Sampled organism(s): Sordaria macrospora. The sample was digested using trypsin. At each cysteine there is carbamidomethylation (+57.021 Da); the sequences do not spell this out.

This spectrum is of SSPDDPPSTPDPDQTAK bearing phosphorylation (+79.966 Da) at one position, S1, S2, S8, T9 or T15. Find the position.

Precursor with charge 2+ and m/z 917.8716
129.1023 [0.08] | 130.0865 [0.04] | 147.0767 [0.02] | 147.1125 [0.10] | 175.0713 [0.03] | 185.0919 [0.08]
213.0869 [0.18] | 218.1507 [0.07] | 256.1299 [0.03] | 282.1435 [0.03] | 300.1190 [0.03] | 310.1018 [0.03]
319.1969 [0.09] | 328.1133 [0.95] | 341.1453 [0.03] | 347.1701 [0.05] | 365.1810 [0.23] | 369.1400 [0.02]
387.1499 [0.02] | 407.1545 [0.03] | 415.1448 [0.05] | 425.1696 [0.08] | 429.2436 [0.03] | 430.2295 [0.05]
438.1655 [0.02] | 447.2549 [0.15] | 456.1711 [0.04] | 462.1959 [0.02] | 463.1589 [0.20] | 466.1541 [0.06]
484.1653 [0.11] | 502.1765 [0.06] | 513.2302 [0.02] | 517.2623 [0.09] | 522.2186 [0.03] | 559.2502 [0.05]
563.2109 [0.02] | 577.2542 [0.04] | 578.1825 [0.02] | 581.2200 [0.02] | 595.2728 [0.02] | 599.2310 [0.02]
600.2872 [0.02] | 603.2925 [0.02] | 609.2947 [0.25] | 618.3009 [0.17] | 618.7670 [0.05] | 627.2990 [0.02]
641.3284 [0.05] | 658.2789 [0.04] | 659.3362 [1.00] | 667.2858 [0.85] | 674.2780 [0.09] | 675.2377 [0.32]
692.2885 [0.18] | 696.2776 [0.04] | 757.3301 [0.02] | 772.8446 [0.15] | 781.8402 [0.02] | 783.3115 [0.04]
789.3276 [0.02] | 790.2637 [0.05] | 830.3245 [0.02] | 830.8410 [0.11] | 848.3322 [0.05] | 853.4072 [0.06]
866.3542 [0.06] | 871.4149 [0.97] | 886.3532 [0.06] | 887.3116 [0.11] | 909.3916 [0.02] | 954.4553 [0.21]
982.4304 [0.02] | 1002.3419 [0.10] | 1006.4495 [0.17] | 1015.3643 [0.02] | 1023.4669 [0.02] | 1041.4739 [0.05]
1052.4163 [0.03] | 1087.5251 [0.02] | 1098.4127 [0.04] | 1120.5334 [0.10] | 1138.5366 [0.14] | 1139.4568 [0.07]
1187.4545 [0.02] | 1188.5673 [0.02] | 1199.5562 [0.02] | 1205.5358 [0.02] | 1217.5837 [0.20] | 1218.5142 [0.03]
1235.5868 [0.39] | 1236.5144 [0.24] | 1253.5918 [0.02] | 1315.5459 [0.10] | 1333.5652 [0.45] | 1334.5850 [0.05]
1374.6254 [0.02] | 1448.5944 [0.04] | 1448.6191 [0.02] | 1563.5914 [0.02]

On the basis of b8 at 783.3115 and y9 at 1052.4163, the site that fits is T9, not S8. The modification must be on T9, not on T15, to fit y4 at 447.2549, y6 at 659.3362 and y8 at 871.4149. Fits T9, not S2: y12^2 at 667.2858, y11 at 1236.5144 and y12 at 1333.5652. It sits on T9: SSPDDPPST(+79.97)PDPDQTAK.

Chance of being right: 0.99
Labelled peaks: y1-H2O (129.1023); y1-NH3 (130.0865); a2 (147.0767); y1 (147.1125); b2 (175.0713); internal SP (185.0919); internal PD (213.0869); y2 (218.1507); internal PPS (282.1435); internal SPD (300.1190); y3 (319.1969); internal PDD (328.1133); internal PDQ (341.1453); b4-H2O (369.1400); b4 (387.1499); internal SPDD (415.1448); y4-H2O (429.2436); y4-NH3 (430.2295); y4 (447.2549); internal DPDQ (456.1711); internal PPST(+79.97) (463.1589); b5-H2O (484.1653); b5 (502.1765); internal PDQTA (513.2302); internal PDDPP (522.2186); internal PST(+79.97)PD (578.1825); b6-H2O (581.2200); b6 (599.2310); y12-H3PO4^2 (618.3009); y11^2 (618.7670); y6-H2O (641.3284); y12-H2O^2 (658.2789); y6 (659.3362); y12^2 (667.2858); internal PPST(+79.97)PD (675.2377); b7 (696.2776); y7-NH3 (757.3301); y15-H3PO4^2 (781.8402); b8 (783.3115); y15^2 (830.8410); y8-H2O (853.4072); b9-H3PO4 (866.3542); y8 (871.4149); y9-H3PO4 (954.4553); y10-H3PO4 (1041.4739); y9 (1052.4163); y11-H3PO4 (1138.5366); y10 (1139.4568); y11-H2O (1218.5142); y12-H3PO4 (1235.5868); y11 (1236.5144); y12-H2O (1315.5459); y12 (1333.5652); y13 (1448.5944)